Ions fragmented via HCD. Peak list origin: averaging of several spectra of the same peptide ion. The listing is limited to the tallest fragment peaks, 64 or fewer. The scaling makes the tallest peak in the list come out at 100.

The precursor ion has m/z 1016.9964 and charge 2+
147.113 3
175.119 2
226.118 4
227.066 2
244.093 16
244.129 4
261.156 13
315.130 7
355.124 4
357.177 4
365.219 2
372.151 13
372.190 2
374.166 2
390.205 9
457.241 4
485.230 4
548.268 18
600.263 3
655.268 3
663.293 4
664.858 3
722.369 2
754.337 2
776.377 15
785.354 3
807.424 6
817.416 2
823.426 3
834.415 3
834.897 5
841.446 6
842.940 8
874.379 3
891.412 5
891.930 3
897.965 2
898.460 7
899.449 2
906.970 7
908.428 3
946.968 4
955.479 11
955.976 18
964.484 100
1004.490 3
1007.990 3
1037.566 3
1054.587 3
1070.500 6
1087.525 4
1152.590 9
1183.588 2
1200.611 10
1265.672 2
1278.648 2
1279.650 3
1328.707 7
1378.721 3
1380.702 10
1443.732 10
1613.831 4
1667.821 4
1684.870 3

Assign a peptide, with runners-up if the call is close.
DQAGIDKIM(cam)IDLDGTENK
P(correct): 0.95

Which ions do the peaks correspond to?
548.268 [y5], 244.093 [b2], 776.377 [y7], 261.156 [y2], 372.151 [b4], 315.130 [b3], 841.446 [b8], 891.412 [y8], 355.124 [b4-NH3], 485.230 [b5], 663.293 [y6], 244.129 [y2-NH3], 457.241 [a5], 357.177 [internal-AGID], 1007.990 [precursor-H2O++], 600.263 [b6], 147.113 [y1], 823.426 [b8-H2O], 874.379 [y8-NH3], 1004.490 [y9], 227.066 [b2-NH3], 372.190 [y3-H2O]